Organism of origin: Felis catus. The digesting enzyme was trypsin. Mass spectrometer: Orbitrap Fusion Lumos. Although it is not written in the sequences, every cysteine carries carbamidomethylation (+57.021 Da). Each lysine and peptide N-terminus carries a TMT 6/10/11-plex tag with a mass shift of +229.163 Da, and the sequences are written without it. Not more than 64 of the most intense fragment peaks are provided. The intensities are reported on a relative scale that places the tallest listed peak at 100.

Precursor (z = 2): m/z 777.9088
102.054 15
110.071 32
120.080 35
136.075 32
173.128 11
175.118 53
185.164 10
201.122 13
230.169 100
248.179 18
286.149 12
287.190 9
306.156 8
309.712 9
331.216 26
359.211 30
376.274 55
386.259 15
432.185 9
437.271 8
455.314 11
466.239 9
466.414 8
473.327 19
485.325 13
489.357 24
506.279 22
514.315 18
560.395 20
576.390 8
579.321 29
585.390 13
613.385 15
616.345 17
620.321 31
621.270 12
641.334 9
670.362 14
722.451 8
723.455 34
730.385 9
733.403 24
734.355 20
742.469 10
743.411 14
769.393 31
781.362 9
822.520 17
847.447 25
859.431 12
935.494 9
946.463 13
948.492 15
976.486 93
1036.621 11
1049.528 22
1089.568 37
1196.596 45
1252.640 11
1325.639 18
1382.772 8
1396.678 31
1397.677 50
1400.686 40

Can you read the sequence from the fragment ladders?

In neutral form, the 2+ precursor at m/z 777.9088 has a mass of 1553.803 Da.

y series, read from the C-terminus, starting from water plus a proton (19.018):
y1 175.118: +156.100 = R
y3 466.239: +291.121 = possibly Q + Y (order not shown)
y4 579.321: +113.082 = L/I
y(n) 935.494: +356.173 = a stretch of undetermined residues
y(n) 1049.528: +114.034 = N
y(n) 1196.596: +147.068 = F
Step from the final y ion to the whole peptide (MH+): 358.21 = E with the terminal +229.16

Reading the b ions from the N-terminus, with a proton (1.007) as the start:
b1 359.211: +358.204 = E with the terminal +229.16
b2 506.279: +147.068 = F
b3 620.321: +114.042 = N
b4 733.403: +113.082 = L/I
b5 847.447: +114.044 = N
b6 976.486: +129.039 = E
b7 1089.568: +113.082 = L/I
b8 1252.640: +163.072 = Y
Taking water and the last b ion from MH+ leaves 284.16 = possibly Q + R (order not shown)

Joining the ladders at b 1252.640 and y 175.118: 128.06 = Q

Matched peptide: EFNLNELYQR. Calculated mass: 1553.804 Da. The masses do not tell L from I, so that choice is not read from the ladders.

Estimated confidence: confident, 99%
Fragment assignments: 102.054: imm E; 120.080: imm F; 136.075: imm Y; 175.118: y1; 230.169: tag ion; 286.149: y2-NH3; 331.216: a1; 359.211: b1; 466.239: y3; 506.279: b2; 579.321: y4; 620.321: b3; 733.403: b4; 769.393: p-NH3^2; 847.447: b5; 935.494: y7; 948.492: a6; 976.486: b6; 1049.528: y8; 1089.568: b7; 1196.596: y9; 1252.640: b8